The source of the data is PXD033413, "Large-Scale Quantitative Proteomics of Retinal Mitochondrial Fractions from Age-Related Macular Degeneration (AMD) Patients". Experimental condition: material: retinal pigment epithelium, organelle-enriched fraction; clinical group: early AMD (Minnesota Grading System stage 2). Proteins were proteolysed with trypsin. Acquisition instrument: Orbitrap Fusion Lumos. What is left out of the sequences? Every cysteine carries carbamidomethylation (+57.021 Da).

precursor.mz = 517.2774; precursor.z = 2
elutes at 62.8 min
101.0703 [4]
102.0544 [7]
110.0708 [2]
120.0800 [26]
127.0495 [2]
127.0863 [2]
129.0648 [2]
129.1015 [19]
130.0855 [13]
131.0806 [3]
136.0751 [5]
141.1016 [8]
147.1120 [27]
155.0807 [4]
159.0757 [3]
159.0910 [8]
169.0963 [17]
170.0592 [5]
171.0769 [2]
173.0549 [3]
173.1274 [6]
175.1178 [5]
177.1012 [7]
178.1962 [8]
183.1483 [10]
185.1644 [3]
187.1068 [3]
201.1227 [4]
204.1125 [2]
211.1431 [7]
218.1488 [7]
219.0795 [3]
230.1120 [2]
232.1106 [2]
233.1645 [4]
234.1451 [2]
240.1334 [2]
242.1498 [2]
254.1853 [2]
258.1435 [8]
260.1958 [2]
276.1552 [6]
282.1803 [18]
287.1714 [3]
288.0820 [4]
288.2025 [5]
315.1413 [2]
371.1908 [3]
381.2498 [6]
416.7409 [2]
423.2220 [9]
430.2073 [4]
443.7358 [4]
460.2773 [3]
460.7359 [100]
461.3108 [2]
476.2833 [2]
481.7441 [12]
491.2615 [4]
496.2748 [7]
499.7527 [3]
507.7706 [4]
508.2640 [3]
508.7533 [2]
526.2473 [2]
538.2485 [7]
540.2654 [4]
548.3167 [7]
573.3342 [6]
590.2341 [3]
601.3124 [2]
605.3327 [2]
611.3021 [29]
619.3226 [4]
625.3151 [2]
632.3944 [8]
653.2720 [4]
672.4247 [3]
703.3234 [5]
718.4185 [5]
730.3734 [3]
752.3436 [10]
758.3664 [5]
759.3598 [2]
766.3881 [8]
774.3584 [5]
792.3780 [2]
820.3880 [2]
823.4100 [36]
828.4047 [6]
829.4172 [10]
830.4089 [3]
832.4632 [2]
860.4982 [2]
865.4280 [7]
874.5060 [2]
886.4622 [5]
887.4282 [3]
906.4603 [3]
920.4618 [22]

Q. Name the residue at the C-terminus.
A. K = lysine.

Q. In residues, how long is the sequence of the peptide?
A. Residue count: 9.

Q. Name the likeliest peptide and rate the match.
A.
#1 IPGFQCLAK, probability 99%

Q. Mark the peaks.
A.
- 460.7359: y8++
- 823.4100: y7
- 147.1120: y1
- 120.0800: F immonium
- 920.4618: y8
- 129.1015: y1-H2O
- 130.0855: y1-NH3
- 183.1483: a2
- 766.3881: y6
- 218.1488: y2
- 211.1431: b2
- 703.3234: b6
- 201.1227: y2-NH3
- 430.2073: internal PGFQ
- 155.0807: internal PG
- 491.2615: y4
- 101.0703: Q immonium
- 619.3226: y5
- 590.2341: internal PGFQC
- 127.0863: internal PG-CO

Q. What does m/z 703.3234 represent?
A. The peak at m/z 703.3234 is assigned to b6, which represents the first 6 residues (IPGFQC), charge 1+.